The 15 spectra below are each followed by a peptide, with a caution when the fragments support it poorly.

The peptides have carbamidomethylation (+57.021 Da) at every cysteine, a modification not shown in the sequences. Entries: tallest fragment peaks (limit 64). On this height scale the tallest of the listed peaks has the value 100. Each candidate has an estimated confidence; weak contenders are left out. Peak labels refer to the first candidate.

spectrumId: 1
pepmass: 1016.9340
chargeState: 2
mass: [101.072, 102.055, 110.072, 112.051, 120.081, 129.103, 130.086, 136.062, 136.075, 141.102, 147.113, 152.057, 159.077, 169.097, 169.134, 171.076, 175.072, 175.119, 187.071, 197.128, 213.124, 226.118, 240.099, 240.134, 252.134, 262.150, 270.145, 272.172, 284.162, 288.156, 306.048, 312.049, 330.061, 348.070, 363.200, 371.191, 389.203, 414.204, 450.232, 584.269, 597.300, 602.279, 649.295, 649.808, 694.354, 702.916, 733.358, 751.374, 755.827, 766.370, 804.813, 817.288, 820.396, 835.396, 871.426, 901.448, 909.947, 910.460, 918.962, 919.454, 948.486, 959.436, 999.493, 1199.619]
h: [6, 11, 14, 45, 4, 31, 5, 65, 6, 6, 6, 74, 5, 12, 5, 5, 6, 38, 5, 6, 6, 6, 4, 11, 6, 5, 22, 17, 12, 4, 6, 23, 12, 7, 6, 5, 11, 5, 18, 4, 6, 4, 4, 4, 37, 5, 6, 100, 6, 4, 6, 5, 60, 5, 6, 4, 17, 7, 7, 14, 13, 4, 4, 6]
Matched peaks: 175.119 = y1, 262.150 = y2, 363.200 = y3, 450.232 = y4, 597.300 = y5, 751.374 = y7, 175.072 = b2, 288.156 = b3, 389.203 = b4, 733.358 = y7-H2O, 820.396 = y8-H3PO4, 948.486 = y9-H3PO4, 270.145 = b3-H2O, 371.191 = b4-H2O, 602.279 = b7-H2O, 120.081 = imm(F)
Best match: SSLTSGSSS[Phospho]IKS[Phospho]PGFSTSR [35%]; alternatively SSLTSGSS[Phospho]SIKS[Phospho]PGFSTSR [25%]; alternatively SSLTSGS[Phospho]SSIKS[Phospho]PGFSTSR [25%]; alternatively SSLTS[Phospho]GSSSIKS[Phospho]PGFSTSR [10%]
The fragments leave the site open.
Protein's organism: Neurospora crassa | Observed mass: 2031.853 Da

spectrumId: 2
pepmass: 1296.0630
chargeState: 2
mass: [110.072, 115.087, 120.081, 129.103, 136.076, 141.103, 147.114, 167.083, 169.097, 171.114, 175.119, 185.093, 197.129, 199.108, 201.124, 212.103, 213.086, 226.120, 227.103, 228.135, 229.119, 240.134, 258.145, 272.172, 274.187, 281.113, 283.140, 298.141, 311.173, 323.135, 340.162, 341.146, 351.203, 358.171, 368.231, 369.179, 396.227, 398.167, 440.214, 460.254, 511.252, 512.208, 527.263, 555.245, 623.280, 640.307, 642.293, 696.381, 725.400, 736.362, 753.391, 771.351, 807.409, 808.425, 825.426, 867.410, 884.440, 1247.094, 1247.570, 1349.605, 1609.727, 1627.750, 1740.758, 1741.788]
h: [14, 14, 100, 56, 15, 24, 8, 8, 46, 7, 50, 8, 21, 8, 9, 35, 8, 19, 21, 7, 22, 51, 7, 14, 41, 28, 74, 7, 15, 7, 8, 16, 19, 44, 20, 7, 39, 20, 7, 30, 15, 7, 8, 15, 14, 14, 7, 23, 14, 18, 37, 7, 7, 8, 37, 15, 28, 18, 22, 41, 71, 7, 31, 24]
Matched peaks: 175.119 = y1, 274.187 = y2, 460.254 = y4, 696.381 = y6, 825.426 = y7, 358.171 = b3, 640.307 = b6, 753.391 = b7, 884.440 = b8, 807.409 = y7-H2O, 1349.605 = y12-H3PO4, 1609.727 = y14-H3PO4, 1740.758 = y15-H3PO4, 226.120 = b2-NH3, 340.162 = b3-H2O, 341.146 = b3-NH3, 623.280 = b6-NH3, 736.362 = b7-NH3, 867.410 = b8-NH3, 725.400 = a7, 1247.094 = p-H3PO4²⁺, 185.093 = internal-DP-CO, 199.108 = internal-PE-CO, 201.124 = internal-EV-CO, 212.103 = internal-PN, 213.086 = internal-DP, 227.103 = internal-PE, 229.119 = internal-EV, 283.140 = internal-PNA, 396.227 = internal-PNAI, 398.167 = internal-DPNA, 527.263 = internal-PNAIM, 110.072 = imm(H), 136.076 = imm(Y)
Best match: KNDPNAIMPYPES[Phospho]NDEHVGEVR [90%]
Bonds covered: 9 of 21 | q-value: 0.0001 | Protein's organism: Neurospora crassa | Observed mass: 2590.111 Da

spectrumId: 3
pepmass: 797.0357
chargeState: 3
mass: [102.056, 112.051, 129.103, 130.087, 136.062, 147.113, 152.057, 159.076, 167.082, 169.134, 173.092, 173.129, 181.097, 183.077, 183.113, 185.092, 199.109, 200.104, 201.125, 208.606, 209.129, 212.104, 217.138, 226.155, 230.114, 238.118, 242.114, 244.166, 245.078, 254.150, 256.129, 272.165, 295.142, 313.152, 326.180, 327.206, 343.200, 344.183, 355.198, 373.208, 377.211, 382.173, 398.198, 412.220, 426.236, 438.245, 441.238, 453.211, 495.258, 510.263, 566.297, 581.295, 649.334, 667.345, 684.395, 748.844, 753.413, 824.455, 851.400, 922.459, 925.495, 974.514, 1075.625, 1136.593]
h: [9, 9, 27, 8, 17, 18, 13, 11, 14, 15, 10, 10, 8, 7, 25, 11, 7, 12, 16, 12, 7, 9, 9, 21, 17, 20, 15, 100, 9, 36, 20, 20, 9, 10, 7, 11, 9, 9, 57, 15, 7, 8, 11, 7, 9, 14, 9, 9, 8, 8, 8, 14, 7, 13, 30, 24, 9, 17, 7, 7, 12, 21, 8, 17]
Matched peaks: 147.113 = y1, 244.166 = y2, 373.208 = y3, 684.395 = y6, 851.400 = y7, 201.125 = b2, 272.165 = b3, 343.200 = b4, 129.103 = y1-H2O, 130.087 = y1-NH3, 226.155 = y2-H2O, 355.198 = y3-H2O, 753.413 = y7-H3PO4, 377.211 = y7-H3PO4²⁺, 824.455 = y8-H3PO4, 453.211 = y8-NH3²⁺, 925.495 = y9-H3PO4, 183.113 = b2-H2O, 254.150 = b3-H2O, 412.220 = b5-H2O, 173.129 = a2, 159.076 = internal-SA, 167.082 = internal-PS-H2O, 173.092 = internal-TA, 181.097 = internal-TP-H2O, 185.092 = internal-PS, 199.109 = internal-TP, 212.104 = internal-SAA-H2O, 230.114 = internal-SAA, 238.118 = internal-PSA-H2O, 256.129 = internal-PSA, 344.183 = internal-TLE, 426.236 = internal-PSAVA, 441.238 = internal-PTLE, 102.056 = imm(E)
Best match: LSAASTATPSAVAS[Phospho]ATAS[Phospho]PTLEPK [65%]; alternatively LSAASTAT[Phospho]PSAVASATAS[Phospho]PTLEPK [15%]; alternatively LSAASTATPS[Phospho]AVASATAS[Phospho]PTLEPK [5%]
The fragments leave the site open.
Protein's organism: Neurospora crassa | Observed mass: 2388.085 Da

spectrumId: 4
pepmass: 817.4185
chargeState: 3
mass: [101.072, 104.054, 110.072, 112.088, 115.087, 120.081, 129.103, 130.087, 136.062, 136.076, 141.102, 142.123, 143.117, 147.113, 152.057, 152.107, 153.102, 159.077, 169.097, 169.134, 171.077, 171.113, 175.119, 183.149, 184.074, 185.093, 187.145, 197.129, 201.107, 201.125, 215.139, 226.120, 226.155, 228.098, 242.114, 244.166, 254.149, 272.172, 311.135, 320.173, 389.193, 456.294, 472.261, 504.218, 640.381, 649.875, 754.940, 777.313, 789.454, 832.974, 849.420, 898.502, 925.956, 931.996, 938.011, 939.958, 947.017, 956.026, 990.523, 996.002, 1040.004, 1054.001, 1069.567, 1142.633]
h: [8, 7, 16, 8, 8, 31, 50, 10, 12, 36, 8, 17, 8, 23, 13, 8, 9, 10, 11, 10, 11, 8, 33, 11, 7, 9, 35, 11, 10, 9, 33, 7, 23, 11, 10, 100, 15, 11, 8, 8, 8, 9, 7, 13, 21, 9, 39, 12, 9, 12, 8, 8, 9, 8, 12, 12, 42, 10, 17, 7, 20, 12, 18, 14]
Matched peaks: 175.119 = y1, 456.294 = y4, 640.381 = y6, 1142.633 = y11, 649.875 = y12²⁺, 754.940 = y14²⁺, 996.002 = y18²⁺, 215.139 = b2, 789.454 = y15-H3PO4²⁺, 832.974 = y16-H3PO4²⁺, 947.017 = y18-H3PO4²⁺, 990.523 = y19-H3PO4²⁺, 1069.567 = y21-H3PO4²⁺, 197.129 = b2-H2O, 254.149 = b3-H2O, 187.145 = a2, 244.166 = a3, 159.077 = internal-TG, 185.093 = internal-SP, 226.155 = internal-KP, 104.054 = imm(M), 112.088 = imm(R-NH3), 136.076 = imm(Y)
Best match: LTGTSPMSS[Phospho]PIRPGYGKPSPLAR [90%]
Bonds covered: 8 of 22 | Protein's organism: Neurospora crassa | Observed mass: 2449.234 Da

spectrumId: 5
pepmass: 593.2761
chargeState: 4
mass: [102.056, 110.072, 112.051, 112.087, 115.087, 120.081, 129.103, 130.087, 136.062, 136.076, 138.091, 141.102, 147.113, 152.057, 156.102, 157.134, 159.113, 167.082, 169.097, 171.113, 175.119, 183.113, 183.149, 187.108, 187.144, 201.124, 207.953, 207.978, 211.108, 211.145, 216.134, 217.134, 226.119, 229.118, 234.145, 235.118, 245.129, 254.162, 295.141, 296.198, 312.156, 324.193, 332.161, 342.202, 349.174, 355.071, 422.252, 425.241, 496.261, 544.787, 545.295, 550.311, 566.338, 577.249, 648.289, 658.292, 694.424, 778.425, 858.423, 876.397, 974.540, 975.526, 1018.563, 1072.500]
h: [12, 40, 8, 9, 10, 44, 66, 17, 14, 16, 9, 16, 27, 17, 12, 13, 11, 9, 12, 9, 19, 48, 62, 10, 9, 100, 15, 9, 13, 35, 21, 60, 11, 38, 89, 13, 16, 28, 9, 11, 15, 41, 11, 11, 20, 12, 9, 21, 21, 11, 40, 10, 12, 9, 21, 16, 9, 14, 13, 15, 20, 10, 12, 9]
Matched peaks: 147.113 = y1, 234.145 = y2, 349.174 = y3, 545.295 = y5, 229.118 = b2, 342.202 = b3, 129.103 = y1-H2O, 130.087 = y1-NH3, 216.134 = y2-H2O, 211.108 = b2-H2O, 324.193 = b3-H2O, 102.056 = a1, 201.124 = a2, 312.156 = internal-PVD, 110.072 = imm(H), 112.087 = imm(R-NH3), 120.081 = imm(F)
Best match: EVLAPFS[Phospho]M[Oxidation]SHTNGRTTPVDSK [30%]; alternatively EVLAPFSM[Oxidation]SHTNGRTT[Phospho]PVDSK [20%]; alternatively EVLAPFSM[Oxidation]S[Phospho]HTNGRTTPVDSK [20%]; alternatively EVLAPFSM[Oxidation]SHT[Phospho]NGRTTPVDSK [10%]
The fragments leave the site open.
Protein's organism: Neurospora crassa | Observed mass: 2369.075 Da

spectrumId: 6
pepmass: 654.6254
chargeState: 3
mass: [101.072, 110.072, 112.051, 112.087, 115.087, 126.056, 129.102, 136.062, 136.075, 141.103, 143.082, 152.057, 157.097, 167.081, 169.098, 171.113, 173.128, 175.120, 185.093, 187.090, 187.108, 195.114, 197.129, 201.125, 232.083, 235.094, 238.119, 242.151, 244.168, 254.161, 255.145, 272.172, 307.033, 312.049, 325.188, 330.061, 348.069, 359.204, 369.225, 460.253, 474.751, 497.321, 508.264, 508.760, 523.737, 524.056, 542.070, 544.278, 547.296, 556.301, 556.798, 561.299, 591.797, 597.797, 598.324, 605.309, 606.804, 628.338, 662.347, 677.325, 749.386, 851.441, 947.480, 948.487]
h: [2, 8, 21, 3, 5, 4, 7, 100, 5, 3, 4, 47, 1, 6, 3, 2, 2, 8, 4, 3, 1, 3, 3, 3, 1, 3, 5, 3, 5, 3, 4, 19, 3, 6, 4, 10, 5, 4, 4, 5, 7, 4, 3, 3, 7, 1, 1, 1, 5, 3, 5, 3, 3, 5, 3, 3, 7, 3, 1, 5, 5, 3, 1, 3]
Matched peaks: 175.120 = y1, 272.172 = y2, 359.204 = y3, 460.253 = y4, 561.299 = y5, 662.347 = y6, 749.386 = y7, 947.480 = y9, 143.082 = b2, 242.151 = b3, 254.161 = y2-H2O, 255.145 = y2-NH3, 544.278 = y5-NH3, 508.760 = y10-H3PO4²⁺, 325.188 = b4-H2O, 115.087 = a2, 112.087 = imm(R-NH3)
Best match: AAVTVS[Phospho]PAAS[Phospho]PTSTTTSPR [80%]; alternatively AAVT[Phospho]VSPAAS[Phospho]PTSTTTSPR [15%]
The fragments leave the site open.
Protein's organism: Neurospora crassa | Observed mass: 1960.854 Da

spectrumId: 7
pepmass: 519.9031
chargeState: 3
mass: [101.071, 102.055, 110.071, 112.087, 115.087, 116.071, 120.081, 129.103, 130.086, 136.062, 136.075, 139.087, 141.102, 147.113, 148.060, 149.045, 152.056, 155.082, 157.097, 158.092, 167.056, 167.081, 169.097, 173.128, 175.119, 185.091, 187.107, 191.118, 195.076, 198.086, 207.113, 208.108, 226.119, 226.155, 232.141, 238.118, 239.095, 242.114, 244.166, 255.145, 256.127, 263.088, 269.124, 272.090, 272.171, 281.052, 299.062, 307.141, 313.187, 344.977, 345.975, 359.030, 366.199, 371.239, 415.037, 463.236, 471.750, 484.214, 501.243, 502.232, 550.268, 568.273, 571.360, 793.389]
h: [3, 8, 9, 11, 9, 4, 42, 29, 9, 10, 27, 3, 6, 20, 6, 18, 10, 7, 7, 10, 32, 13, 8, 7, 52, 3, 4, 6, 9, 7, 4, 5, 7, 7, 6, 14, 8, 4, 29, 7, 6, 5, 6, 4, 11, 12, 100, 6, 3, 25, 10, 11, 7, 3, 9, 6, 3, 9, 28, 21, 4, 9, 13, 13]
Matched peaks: 147.113 = y1, 244.166 = y2, 793.389 = y8, 157.097 = b2, 130.086 = y1-NH3, 226.155 = y2-H2O, 139.087 = b2-H2O, 226.119 = b3-H3PO4, 568.273 = b7-H3PO4, 129.103 = a2, 238.118 = internal-PAS-H2O, 256.127 = internal-PAS, 120.081 = imm(F)
Best match: GVS[Phospho]PASSVGGSNSFPK [55%]; alternatively GVSPASS[Phospho]VGGSNSFPK [20%]; alternatively GVSPAS[Phospho]SVGGSNSFPK [15%]
The fragments leave the site open.
Protein's organism: Neurospora crassa | Observed mass: 1556.687 Da

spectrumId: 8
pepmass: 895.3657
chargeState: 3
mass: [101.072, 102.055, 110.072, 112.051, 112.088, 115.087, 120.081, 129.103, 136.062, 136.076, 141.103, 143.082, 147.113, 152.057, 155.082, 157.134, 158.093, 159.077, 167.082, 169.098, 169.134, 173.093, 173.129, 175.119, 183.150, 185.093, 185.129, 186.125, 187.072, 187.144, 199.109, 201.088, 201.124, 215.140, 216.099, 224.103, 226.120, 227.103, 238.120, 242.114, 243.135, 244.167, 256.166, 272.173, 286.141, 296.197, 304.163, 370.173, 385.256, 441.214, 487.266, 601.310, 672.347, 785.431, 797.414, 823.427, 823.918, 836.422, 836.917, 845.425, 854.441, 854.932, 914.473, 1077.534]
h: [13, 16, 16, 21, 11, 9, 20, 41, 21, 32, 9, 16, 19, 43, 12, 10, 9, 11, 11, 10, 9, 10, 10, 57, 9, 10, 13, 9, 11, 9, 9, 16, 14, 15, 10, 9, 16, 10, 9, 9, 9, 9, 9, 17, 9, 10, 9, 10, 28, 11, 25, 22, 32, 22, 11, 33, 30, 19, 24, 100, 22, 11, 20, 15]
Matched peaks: 175.119 = y1, 487.266 = y4, 601.310 = y5, 672.347 = y6, 785.431 = y7, 914.473 = y8, 1077.534 = y9, 187.072 = b2, 158.093 = y1-NH3, 159.077 = a2, 101.072 = imm(Q), 102.055 = imm(E), 112.088 = imm(R-NH3), 136.076 = imm(Y)
Best match: ADS[Phospho]TLSDGM[Oxidation]LPGS[Phospho]QAYELANPQSR [20%]; alternatively ADS[Phospho]TLS[Phospho]DGM[Oxidation]LPGSQAYELANPQSR [15%]; alternatively ADSTLS[Phospho]DGM[Oxidation]LPGS[Phospho]QAYELANPQSR [15%]; alternatively ADST[Phospho]LSDGM[Oxidation]LPGS[Phospho]QAYELANPQSR [15%]
The fragments leave the site open.
Observed mass: 2683.075 Da

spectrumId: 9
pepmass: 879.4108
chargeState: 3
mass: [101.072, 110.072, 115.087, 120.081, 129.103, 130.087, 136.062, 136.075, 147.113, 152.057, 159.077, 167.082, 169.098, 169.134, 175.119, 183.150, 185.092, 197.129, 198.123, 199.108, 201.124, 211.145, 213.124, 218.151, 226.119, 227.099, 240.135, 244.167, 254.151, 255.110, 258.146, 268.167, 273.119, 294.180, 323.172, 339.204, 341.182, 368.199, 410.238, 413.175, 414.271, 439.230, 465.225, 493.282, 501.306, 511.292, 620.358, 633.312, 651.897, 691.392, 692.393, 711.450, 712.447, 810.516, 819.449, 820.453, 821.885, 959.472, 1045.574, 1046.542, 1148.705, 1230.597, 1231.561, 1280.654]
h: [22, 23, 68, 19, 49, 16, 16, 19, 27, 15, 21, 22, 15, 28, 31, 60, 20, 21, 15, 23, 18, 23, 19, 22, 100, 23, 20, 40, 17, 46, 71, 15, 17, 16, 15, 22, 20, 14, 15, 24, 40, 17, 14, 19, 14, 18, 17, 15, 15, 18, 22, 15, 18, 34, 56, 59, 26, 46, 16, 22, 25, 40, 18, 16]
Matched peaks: 175.119 = y1, 633.312 = y5, 959.472 = y8, 1230.597 = y11, 821.885 = y15²⁺, 273.119 = b3, 1231.561 = b24²⁺, 255.110 = b3-H2O, 368.199 = b4-H2O, 439.230 = b5-H2O, 101.072 = imm(Q), 110.072 = imm(H), 120.081 = imm(F)
Best match: GNTLASIAS[Phospho]VPSNNPSSPTQSHFSR [50%]; alternatively GNTLAS[Phospho]IASVPSNNPSSPTQSHFSR [35%]
The fragments leave the site open.
Protein's organism: Neurospora crassa | Observed mass: 2635.211 Da

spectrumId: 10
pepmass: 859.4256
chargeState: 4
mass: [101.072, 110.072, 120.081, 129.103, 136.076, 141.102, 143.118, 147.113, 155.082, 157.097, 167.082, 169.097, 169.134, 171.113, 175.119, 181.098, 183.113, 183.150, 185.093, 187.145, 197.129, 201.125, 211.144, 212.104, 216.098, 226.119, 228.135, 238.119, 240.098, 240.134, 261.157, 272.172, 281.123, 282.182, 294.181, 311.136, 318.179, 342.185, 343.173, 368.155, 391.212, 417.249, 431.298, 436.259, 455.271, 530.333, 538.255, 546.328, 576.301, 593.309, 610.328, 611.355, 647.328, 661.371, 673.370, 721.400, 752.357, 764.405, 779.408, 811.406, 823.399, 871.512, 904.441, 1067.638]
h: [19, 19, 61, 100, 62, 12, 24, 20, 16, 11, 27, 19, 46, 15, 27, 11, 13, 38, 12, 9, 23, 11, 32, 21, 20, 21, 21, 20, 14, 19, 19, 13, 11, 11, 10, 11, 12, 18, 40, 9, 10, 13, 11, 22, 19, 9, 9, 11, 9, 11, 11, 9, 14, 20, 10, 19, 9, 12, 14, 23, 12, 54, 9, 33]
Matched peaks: 147.113 = y1, 261.157 = y2, 318.179 = y3, 417.249 = y4, 530.333 = y5, 661.371 = y6, 871.512 = y8, 436.259 = y8²⁺, 1067.638 = y10, 129.103 = y1-H2O, 211.144 = b2-NH3, 282.182 = internal-PLA, 294.181 = internal-PVP, 342.185 = internal-PIM, 455.271 = internal-PIML, 136.076 = imm(Y)
Best match: VKESTSS[Phospho]PSAYPGSSPLAATNPSAPVPIMLVGNK [25%]; alternatively VKESTS[Phospho]SPSAYPGSSPLAATNPSAPVPIMLVGNK [10%]; alternatively VKESTSSPSAY[Phospho]PGSSPLAATNPSAPVPIMLVGNK [5%]; alternatively VKES[Phospho]TSSPSAYPGSSPLAATNPSAPVPIMLVGNK [5%]
The fragments leave the site open.
Observed mass: 3433.673 Da

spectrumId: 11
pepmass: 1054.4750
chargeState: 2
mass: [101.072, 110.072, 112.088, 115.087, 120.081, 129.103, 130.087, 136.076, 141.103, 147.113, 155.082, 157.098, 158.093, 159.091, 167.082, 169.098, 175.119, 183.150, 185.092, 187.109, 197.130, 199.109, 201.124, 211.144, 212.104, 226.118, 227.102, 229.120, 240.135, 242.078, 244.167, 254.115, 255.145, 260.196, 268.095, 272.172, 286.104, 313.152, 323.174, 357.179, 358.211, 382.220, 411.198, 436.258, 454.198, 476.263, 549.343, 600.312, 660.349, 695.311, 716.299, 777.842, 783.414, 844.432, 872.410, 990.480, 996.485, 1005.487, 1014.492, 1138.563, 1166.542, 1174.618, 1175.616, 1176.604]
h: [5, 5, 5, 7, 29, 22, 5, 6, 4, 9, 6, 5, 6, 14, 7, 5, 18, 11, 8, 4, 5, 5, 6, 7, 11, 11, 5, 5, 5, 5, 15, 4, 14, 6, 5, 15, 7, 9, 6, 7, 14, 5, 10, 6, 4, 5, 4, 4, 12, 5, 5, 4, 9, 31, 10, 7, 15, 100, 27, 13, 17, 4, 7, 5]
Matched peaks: 175.119 = y1, 272.172 = y2, 476.263 = y4, 660.349 = y6, 844.432 = y8, 716.299 = b6, 872.410 = b7, 158.093 = y1-NH3, 255.145 = y2-NH3, 1138.563 = y11-H3PO4, 242.078 = b2-NH3, 1166.542 = b10-H3PO4, 1005.487 = p-H3PO4²⁺, 157.098 = internal-PS-CO, 167.082 = internal-PS-H2O, 185.092 = internal-PS, 226.118 = internal-PQ, 382.220 = internal-RPQ, 101.072 = imm(Q), 112.088 = imm(R-NH3), 120.081 = imm(F), 159.091 = imm(W)
Best match: [Gln->pyro-Glu]-QFWPSSRPQS[Phospho]PSPSGFPR [90%]
Bonds covered: 7 of 17 | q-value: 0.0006 | Protein's organism: Neurospora crassa | Observed mass: 2106.935 Da

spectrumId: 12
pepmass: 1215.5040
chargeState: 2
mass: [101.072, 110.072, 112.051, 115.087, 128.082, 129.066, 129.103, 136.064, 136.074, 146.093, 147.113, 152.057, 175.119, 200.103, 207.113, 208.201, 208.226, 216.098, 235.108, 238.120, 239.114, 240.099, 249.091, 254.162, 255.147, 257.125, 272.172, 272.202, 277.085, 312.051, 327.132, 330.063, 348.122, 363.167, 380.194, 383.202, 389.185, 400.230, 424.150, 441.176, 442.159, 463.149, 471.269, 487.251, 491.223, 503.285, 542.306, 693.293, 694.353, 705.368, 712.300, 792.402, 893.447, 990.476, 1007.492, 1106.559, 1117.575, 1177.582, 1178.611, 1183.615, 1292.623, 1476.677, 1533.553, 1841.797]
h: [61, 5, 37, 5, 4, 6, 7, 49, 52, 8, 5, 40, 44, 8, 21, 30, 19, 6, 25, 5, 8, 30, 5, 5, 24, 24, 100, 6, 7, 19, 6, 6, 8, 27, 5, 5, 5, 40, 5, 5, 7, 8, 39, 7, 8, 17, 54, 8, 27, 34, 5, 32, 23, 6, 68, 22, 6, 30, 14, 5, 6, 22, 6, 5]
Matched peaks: 175.119 = y1, 272.172 = y2, 400.230 = y3, 471.269 = y4, 542.306 = y5, 705.368 = y6, 792.402 = y7, 893.447 = y8, 1007.492 = y9, 1106.559 = y10, 1292.623 = y12, 235.108 = b2, 363.167 = b3, 491.223 = b4, 254.162 = y2-H2O, 255.147 = y2-NH3, 383.202 = y3-NH3, 1476.677 = y14-H3PO4, 1841.797 = y17-H3PO4, 207.113 = a2, 200.103 = internal-AQ, 216.098 = internal-QS, 257.125 = internal-QQ, 101.072 = imm(Q), 136.074 = imm(Y)
Best match: YAQQSDYDS[Phospho]DAVNTSYAAQPR [90%]
Bonds covered: 14 of 20 | Protein's organism: Neurospora crassa | Observed mass: 2428.993 Da

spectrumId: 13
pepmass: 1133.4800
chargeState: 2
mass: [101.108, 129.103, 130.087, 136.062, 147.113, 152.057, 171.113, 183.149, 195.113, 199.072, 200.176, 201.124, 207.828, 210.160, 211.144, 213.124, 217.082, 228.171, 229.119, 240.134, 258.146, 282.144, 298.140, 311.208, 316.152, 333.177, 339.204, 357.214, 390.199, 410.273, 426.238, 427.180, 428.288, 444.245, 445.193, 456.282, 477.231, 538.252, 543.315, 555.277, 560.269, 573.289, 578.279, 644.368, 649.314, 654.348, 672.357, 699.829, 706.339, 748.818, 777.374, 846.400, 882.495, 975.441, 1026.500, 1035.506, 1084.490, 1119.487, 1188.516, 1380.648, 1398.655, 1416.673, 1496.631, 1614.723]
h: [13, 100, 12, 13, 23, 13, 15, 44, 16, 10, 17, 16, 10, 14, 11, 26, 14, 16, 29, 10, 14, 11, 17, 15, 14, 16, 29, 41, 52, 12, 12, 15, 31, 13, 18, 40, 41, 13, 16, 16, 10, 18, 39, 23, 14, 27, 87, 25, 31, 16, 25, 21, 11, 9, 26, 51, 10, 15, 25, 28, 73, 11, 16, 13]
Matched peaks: 147.113 = y1, 333.177 = y3, 390.199 = y4, 477.231 = y5, 578.279 = y6, 649.314 = y7, 706.339 = y8, 777.374 = y9, 228.171 = b2, 357.214 = b3, 456.282 = b4, 543.315 = b5, 672.357 = b6, 882.495 = b8, 129.103 = y1-H2O, 130.087 = y1-NH3, 258.146 = y2-H2O, 316.152 = y3-NH3, 560.269 = y6-H2O, 846.400 = y10-H3PO4, 975.441 = y11-H3PO4, 1119.487 = y13-H3PO4, 1496.631 = y16-H3PO4, 748.818 = y16-H3PO4²⁺, 210.160 = b2-H2O, 211.144 = b2-NH3, 339.204 = b3-H2O, 654.348 = b6-H2O, 101.108 = a1, 200.176 = a2, 428.288 = a4, 1084.490 = p-H3PO4²⁺, 199.072 = internal-SE-H2O, 201.124 = internal-VE-CO, 217.082 = internal-SE, 229.119 = internal-VE, 445.193 = internal-EVSE
Best match: KVEVSEPLS[Phospho]GSES[Phospho]AGATSGGEK [90%]; alternatively KVEVSEPLSGS[Phospho]ES[Phospho]AGATSGGEK [5%]
The fragments leave the site open.
Bonds covered: 14 of 21 | Protein's organism: Neurospora crassa | Observed mass: 2264.945 Da

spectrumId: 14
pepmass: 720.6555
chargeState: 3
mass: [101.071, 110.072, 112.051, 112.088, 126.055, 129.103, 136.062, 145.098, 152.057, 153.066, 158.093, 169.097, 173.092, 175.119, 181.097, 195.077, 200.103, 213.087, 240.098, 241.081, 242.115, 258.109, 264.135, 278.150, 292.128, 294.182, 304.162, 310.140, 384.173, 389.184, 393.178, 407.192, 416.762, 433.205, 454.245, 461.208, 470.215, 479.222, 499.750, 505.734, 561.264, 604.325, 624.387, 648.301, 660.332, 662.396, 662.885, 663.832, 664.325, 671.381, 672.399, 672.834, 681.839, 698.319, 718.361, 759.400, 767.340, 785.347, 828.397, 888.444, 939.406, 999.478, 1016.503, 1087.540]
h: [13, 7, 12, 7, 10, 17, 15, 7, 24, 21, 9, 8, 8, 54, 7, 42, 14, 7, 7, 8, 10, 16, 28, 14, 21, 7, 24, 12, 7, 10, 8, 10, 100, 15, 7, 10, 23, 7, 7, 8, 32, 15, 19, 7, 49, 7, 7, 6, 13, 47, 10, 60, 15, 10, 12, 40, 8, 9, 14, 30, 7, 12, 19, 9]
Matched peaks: 175.119 = y1, 304.162 = y2, 433.205 = y3, 561.264 = y4, 660.332 = y5, 759.400 = y6, 888.444 = y7, 1016.503 = y8, 1087.540 = y9, 828.397 = y15²⁺, 158.093 = y1-NH3, 999.478 = y8-NH3, 499.750 = y8-H2O²⁺, 213.087 = b2-H3PO4, 310.140 = b3-H3PO4, 407.192 = b4-H3PO4, 101.071 = imm(Q), 112.088 = imm(R-NH3)
Best match: [Acetyl]-ST[Phospho]PPPPDSATAQEVVQEER [75%]; alternatively [Acetyl]-S[Phospho]TPPPPDSATAQEVVQEER [20%]
The fragments leave the site open.
Protein's organism: Neurospora crassa | Observed mass: 2158.945 Da

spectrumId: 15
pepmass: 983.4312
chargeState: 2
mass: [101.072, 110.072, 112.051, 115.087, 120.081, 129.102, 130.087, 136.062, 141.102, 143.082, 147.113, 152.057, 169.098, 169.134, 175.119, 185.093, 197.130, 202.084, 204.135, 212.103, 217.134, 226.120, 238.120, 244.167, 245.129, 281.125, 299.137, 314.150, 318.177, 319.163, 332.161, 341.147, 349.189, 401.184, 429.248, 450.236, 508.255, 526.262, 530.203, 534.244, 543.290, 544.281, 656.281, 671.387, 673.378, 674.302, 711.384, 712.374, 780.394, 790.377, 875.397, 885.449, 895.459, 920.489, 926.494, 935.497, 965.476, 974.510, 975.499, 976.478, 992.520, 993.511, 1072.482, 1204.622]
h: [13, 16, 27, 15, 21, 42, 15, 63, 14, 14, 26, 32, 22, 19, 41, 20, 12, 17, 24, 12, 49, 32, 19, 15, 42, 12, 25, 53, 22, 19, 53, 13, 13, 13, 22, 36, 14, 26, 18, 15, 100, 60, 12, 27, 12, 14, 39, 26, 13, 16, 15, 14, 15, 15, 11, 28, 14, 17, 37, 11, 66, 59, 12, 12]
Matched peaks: none
Best match: none found
Observed mass: 1964.848 Da

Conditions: The specimen is from Neurospora crassa. Digestion: trypsin. Source instrument: Q Exactive.